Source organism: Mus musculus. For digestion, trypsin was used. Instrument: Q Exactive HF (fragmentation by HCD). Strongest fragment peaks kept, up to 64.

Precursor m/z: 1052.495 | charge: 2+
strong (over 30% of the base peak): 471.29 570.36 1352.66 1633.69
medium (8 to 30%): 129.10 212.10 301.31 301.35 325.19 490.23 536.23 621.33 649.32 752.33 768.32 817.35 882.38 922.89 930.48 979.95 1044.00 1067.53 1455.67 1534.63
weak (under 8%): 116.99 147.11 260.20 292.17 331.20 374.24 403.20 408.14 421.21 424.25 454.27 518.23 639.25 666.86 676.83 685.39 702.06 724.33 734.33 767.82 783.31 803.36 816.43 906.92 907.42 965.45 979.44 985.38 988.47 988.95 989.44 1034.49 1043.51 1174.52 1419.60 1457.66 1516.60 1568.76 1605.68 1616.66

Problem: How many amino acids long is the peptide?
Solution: Peptide length = 18 residues.

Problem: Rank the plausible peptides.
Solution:
- KYEDICPSTHNMDVPNIK (prob. 0.99)

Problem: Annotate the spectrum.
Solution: 471.29 is y4 | 570.36 is y5 | 1633.69 is b14 | 1352.66 is y12 | 1534.63 is b13 | 1455.67 is y13 | 752.33 is b6 | 129.10 is y1-H2O | 212.10 is int. PN | 536.23 is b4 | 325.19 is int. PNI | 922.89 is b16++ | 649.32 is b5 | 817.35 is b14++ | 979.95 is b17++ iso1 | 930.48 is y8 | 768.32 is b13++ iso1 | 621.33 is a5 | 1067.53 is y9 | 979.44 is b17++ | 260.20 is y2 | 1568.76 is y14 | 767.82 is b13++ | 907.42 is y16++ iso1 | 454.27 is y4-NH3 | 374.24 is y3 | 676.83 is y12++ | 421.21 is b3 | 1174.52 is b10 | 685.39 is y6 | 403.20 is b3-H2O | 408.14 is int. YED | 518.23 is b4-H2O | 147.11 is y1 | 906.92 is y16++ | 424.25 is int. VPNI | 724.33 is a6 | 292.17 is b2 | 1616.66 is b14-NH3 | 816.43 is y7 | 1419.60 is b12

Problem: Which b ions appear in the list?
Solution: b2, b3, b4, b5, b6, b10, b12, b13, b14, b16 and b17.